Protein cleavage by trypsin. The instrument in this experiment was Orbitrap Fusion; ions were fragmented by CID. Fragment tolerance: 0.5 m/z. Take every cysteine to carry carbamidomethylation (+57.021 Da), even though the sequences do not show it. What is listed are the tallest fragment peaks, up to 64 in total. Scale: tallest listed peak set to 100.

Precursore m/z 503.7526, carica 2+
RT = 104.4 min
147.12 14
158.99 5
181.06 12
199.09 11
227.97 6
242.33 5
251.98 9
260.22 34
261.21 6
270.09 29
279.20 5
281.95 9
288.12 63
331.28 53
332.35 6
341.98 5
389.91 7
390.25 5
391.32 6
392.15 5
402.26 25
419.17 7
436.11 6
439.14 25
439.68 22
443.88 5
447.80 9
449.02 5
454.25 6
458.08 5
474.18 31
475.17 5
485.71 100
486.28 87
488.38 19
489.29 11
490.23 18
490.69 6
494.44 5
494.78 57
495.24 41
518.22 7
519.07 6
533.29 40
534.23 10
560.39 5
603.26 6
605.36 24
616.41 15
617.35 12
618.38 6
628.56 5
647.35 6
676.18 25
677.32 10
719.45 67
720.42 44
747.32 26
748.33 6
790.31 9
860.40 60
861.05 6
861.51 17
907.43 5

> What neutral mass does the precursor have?
With 1.00728 as the proton mass, (m/z − 1.00728) × 2 = 1005.491 Da.

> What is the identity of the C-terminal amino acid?
It is lysine (K).

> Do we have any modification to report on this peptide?
Yes; acetylation on the N-terminus.

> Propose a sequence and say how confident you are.
- [Acetyl]-SSAWMAALK - near certain

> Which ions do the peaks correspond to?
{"147.12": "y1", "158.99": "imm(W)", "199.09": "b2-H2O", "260.22": "y2", "270.09": "b3-H2O", "288.12": "b3", "331.28": "y3", "402.26": "y4", "439.14": "y8^2", "474.18": "b4", "475.17": "b4 13C", "494.78": "prec-H2O^2", "533.29": "y5", "534.23": "y5 13C", "605.36": "b5", "676.18": "b6", "677.32": "b6 13C", "719.45": "y6", "747.32": "b7", "748.33": "b7 13C", "790.31": "y7", "860.40": "b8"}

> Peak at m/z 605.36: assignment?
The annotation at m/z 605.36 is b5, which stands for the first 5 residues (SSAWM), charge 1+.

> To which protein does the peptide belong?
Nitronate monooxygenase domain-containing protein (AB1Y20_023529, A0AB34JET3), residues 2 to 10.